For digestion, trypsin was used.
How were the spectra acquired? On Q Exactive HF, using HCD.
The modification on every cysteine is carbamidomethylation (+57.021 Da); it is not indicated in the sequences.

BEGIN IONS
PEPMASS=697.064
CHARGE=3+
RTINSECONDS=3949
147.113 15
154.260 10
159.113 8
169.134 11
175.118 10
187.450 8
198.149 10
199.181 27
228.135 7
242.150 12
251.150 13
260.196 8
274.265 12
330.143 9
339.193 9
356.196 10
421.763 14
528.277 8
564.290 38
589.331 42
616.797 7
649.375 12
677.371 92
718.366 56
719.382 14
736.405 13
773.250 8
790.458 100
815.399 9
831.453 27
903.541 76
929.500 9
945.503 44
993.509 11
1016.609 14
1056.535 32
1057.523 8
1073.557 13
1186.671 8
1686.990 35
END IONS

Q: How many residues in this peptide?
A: Residues: 18.

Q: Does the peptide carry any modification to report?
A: No reportable modification.

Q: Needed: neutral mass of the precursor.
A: 2088.170 Da, obtained as 3 × (m/z − 1.00728).

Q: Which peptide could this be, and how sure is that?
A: HLQANLLLIQNIESNQLK
Match confidence: near certain, 99%

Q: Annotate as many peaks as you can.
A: 147.113 [y1 +K] | 260.196 [y2 +L] | 589.331 [y5 +SNQ] | 718.366 [y6 +E] | 831.453 [y7 +I] | 945.503 [y8 +N] | 1073.557 [y9 +Q] | 251.150 [b2 +HL] | 564.290 [b5 +QAN] | 677.371 [b6 +L] | 339.193 [b6(2+)] | 790.458 [b7 +L] | 903.541 [b8 +L] | 1016.609 [b9 +I] | 1056.535 [y9-NH3] | 528.277 [y9-H2O(2+)] | 649.375 [a6] | 228.135 [internal NL] | 242.150 [internal LQ] | 330.143 [internal SNQ]

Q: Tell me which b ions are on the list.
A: b2, b5, b6, b7, b8 and b9.

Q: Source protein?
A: Tripeptidyl-peptidase 2 (TppII, Q9V6K1), residues 1227 to 1244.